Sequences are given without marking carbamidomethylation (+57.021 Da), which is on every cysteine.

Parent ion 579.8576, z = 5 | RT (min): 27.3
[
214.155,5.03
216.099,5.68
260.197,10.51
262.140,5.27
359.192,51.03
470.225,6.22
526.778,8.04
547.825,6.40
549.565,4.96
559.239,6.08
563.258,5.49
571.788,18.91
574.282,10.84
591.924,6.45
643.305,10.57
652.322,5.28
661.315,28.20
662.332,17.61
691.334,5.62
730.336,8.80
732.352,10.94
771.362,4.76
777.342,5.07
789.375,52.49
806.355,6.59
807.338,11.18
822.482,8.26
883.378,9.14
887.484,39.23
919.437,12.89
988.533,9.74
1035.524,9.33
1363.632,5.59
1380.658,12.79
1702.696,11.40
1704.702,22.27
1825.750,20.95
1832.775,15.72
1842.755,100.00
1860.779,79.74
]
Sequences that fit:
1. QGTAQHNSMEAFHSHGASPMGASSQPDK	weak, 60%
Matched peaks: 1860.779 -> b18-H2O; 789.375 -> y8; 359.192 -> y3; 661.315 -> y6; 807.338 -> b8-NH3; 732.352 -> y7; 574.282 -> y5; 643.305 -> y6-H2O; 806.355 -> b8-H2O; 470.225 -> y4-NH3; 216.099 -> SQ internal; 262.140 -> y2; 771.362 -> y8-H2O

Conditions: Recorded for this sample: organism: Treponema phagedenis; material: cell pellet. The proteins underwent trypsin digestion. Instrument used: Q Exactive.